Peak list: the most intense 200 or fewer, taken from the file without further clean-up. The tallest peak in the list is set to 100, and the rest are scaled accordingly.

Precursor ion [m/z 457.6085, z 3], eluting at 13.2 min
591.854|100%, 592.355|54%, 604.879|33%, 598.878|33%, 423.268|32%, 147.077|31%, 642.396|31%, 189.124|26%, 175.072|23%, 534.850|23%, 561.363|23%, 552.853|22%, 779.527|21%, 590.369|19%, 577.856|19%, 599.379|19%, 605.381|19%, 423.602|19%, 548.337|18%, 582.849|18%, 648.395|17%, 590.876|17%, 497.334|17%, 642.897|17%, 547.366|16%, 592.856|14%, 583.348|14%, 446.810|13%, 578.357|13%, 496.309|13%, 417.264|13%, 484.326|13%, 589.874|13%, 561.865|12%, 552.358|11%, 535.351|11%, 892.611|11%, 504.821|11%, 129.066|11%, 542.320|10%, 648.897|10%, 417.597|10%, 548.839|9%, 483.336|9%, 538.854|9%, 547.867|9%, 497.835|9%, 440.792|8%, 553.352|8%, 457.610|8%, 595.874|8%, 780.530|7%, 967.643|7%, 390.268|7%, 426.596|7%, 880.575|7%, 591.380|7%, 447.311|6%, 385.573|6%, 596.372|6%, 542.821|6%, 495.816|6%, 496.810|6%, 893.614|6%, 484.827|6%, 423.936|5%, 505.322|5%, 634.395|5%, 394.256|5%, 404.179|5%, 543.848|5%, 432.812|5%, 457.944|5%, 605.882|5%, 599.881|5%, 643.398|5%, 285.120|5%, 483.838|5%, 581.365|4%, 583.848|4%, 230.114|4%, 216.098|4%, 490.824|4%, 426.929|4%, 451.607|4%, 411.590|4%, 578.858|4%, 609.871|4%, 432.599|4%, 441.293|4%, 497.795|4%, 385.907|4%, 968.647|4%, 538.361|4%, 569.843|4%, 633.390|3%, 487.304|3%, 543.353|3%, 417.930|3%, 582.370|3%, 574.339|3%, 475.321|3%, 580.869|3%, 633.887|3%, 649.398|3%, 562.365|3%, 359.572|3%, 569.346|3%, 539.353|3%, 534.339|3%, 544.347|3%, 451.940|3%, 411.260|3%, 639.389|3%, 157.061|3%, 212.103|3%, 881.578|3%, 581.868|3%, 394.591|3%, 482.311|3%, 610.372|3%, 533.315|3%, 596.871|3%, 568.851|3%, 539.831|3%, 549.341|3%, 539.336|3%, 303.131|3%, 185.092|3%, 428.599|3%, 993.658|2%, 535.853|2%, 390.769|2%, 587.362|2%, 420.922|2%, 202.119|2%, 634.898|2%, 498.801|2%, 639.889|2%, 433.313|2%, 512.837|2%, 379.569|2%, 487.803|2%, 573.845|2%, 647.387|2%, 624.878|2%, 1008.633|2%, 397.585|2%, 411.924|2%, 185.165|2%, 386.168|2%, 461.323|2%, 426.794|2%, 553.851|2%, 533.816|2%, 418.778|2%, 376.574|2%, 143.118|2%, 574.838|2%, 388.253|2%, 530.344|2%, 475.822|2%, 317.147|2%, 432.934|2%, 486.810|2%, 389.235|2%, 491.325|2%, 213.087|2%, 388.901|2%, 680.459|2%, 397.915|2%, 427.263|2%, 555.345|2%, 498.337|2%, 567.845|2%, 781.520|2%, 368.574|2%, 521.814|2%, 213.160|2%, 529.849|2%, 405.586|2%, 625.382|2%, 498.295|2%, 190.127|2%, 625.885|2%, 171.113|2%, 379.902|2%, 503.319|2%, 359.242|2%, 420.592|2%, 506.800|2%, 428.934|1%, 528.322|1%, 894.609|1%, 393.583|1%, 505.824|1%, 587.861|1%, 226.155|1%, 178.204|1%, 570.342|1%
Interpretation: SSQTPKRKVAVLG (confidence 99%)
Modified residues: none; Molecular formula: C59H107N19O18; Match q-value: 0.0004; Protein match: Malate dehydrogenase (LOC112280991, A0A2K1KPB8); Residues: 27-39; Taxon: Physcomitrium patens; Precursor neutral mass: 1369.804 Da; Stretches of unproven order: P5-V9
Peak identities:
ion	m/z
a2+	147.077
b2-H2O+	157.061
y2-H2O+	171.113
b2+	175.072
internal VL-CO	185.165
y2+	189.124
y2+ isotope	190.127
internal QT-CO	202.119
internal QT-H2O	212.103
internal VL	213.160
internal SQ	216.098
internal PK	226.155
internal QT	230.114
b3-H2O+	285.120
b3+	303.131
internal SQT	317.147
b4-H2O+	386.168
b4+	404.179
y12+++	428.599
y12+++ isotope	428.934
p-H2O+++	451.607
p-H2O+++ isotope	451.940
p+++	457.610
p+++ isotope	457.944
y9++	484.326
y9++ isotope	484.827
b9-H2O++	497.795
b9-H2O++ isotope	498.295
b9++	506.800
b10-H2O++	533.315
b10-H2O++ isotope	533.816
y10++	534.850
y10++ isotope	535.351
y10++ 2nd isotope	535.853
b10++	542.320
b10++ isotope	542.821
b11-H2O++	582.849
b11-H2O++ isotope	583.348
b11-H2O++ 2nd isotope	583.848
y11-H2O++	589.874
y11-NH3++	590.369
b11++	591.854
b11++ isotope	592.355
b11++ 2nd isotope	592.856
y11++	598.878
y11++ isotope	599.379
y11++ 2nd isotope	599.881
y12-H2O++	633.390
y12-H2O++ isotope	633.887
b12-H2O++	639.389
b12-H2O++ isotope	639.889
y12++	642.396
y12++ isotope	642.897
y12++ 2nd isotope	643.398
b12++	648.395
b12++ isotope	648.897
b12++ 2nd isotope	649.398
internal PKRKVA	680.459
y9+	967.643
y9+ isotope	968.647

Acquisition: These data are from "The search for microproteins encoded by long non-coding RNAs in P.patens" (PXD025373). Biological source: Physcomitrium patens. Peptides analyzed as is, no protease digest. Mass spectrometer: Q Exactive HF. Fragmentation method: HCD.